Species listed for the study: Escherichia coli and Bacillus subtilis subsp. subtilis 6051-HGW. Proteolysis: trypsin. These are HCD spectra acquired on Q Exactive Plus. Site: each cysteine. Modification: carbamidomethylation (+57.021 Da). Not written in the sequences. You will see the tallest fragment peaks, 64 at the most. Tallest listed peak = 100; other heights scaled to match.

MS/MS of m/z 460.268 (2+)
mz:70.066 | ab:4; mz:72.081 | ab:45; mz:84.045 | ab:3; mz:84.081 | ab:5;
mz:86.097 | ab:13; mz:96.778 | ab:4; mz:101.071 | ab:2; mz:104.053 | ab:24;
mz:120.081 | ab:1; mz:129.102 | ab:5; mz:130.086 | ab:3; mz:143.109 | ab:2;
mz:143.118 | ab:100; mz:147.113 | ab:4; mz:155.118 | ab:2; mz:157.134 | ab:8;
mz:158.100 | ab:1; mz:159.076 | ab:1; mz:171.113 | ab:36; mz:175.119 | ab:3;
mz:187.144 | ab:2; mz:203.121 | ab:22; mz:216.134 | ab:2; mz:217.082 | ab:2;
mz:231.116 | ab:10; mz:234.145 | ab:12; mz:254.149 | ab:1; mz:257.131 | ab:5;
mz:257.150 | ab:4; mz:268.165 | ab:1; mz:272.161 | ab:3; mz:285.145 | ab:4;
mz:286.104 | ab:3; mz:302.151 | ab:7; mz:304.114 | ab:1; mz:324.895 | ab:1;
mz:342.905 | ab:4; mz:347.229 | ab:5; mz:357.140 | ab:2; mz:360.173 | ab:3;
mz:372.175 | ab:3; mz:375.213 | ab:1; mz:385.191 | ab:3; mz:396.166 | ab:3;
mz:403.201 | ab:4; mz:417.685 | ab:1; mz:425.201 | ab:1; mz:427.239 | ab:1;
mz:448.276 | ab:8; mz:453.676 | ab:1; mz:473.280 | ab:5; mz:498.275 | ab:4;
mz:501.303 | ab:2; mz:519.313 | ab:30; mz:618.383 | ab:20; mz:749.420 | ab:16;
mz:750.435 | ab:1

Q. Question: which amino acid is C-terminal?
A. Lysine [K].

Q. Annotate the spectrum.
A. 147.113: y1 +K, 234.145: y2 +S, 347.229: y3 +L, 448.276: y4 +T, 519.313: y5 +A, 618.383: y6 +V, 749.420: y7 +M, 375.213: y7++, 171.113: b2 +AV, 302.151: b3 +M, 129.102: y1-H2O, 130.086: y1-NH3, 216.134: y2-H2O, 501.303: y5-H2O, 143.118: a2, 203.121: int. VM-CO, 231.116: int. VM, 254.149: int. VAT-H2O, 272.161: int. VAT, 403.201: int. MVAT, 72.081: imm V, 84.081: imm K-NH3, 86.097: imm L/I, 104.053: imm M

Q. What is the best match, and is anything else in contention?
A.
#1 AVMVATLSK - 99%

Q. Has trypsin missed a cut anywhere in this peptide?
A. None were missed.